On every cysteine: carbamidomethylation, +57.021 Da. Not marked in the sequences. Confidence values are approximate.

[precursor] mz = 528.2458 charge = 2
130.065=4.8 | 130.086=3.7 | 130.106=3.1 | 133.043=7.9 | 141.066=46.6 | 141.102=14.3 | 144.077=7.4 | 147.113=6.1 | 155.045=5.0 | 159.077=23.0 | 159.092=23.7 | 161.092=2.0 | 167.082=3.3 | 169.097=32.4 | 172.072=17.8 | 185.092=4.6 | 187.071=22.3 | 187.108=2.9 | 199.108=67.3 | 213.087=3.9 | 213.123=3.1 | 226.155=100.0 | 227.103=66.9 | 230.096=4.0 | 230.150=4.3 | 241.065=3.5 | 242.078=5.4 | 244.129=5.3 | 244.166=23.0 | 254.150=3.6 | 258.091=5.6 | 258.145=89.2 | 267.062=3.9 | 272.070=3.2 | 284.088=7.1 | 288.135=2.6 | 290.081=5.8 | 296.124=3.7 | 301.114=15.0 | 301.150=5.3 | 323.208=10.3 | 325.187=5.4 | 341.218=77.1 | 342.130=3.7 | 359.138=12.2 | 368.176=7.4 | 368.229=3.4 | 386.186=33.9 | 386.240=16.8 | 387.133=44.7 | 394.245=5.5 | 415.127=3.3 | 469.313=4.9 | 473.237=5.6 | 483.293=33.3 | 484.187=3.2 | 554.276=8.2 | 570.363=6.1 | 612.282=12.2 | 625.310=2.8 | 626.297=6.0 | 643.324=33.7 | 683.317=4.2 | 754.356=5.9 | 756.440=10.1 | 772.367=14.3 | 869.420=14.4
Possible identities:
  ADPECPKPAA - 0.99
Mods: only the fixed ones; Bonds covered: 7 of 9; Protein match: Complement C3 (C3, A0A9L0RG95); Residues: 730-739; Protein's organism: Equus caballus
Explained peaks: 258.145 y(3), 387.133 int(PEC), 386.186 int(CPK), 643.324 y(6), 483.293 y(5), 159.077 a(2), 187.071 b(2), 386.240 y(4), 869.420 y(8), 772.367 y(7), 612.282 int(PECPK), 323.208 int(PKP), 133.043 imm C(cam), 626.297 y(6)-NH3, 754.356 y(7)-H2O, 394.245 int(PKPA), 342.130 int(DPE), 368.229 y(4)-H2O, 484.187 int(PECP), 161.092 y(2)

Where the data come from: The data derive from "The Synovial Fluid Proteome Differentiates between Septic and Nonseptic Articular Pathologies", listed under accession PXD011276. The sample was taken from Equus caballus. Experimental condition: material: synovial fluid; health: healthy; collection: post mortem, abattoir; extract: ProteoMiner low-abundance protein enrichment, on-bead tryptic digest. The sample was digested using trypsin. Note that the instrument was Q Exactive.